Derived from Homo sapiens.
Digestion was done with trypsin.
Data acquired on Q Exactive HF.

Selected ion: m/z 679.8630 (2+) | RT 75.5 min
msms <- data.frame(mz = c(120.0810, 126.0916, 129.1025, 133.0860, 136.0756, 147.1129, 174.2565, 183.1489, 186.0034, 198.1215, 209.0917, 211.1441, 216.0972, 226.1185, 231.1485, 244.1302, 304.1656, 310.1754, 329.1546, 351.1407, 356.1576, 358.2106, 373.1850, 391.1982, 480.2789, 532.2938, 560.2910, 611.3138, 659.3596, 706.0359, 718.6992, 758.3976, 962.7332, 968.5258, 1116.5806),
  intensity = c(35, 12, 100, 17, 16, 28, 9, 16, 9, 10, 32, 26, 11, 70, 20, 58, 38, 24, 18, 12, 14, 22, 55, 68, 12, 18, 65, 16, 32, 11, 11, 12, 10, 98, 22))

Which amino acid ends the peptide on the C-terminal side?
That is lysine (K).

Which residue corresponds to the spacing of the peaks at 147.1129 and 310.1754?
The two peaks differ by 163.0625; this matches tyrosine (Y), residue mass 163.0633.

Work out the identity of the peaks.
147.1129: y1+, 310.1754: y2+, 480.2789: y4+, 611.3138: y5+, 758.3976: y6+, 968.5258: y8+, 244.1302: b2+, 391.1982: b3+, 129.1025: y1-H2O+, 226.1185: b2-H2O+, 373.1850: b3-H2O+, 183.1489: internal PL-CO, 211.1441: internal PL, 358.2106: internal FPL, 560.2910: internal PLFMA, 659.3596: internal PLFMAV, 120.0810: Imm-F, 136.0756: Imm-Y

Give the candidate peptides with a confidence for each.
DKFPLFMAVYK (99%)

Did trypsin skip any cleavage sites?
The count is 1, after K2.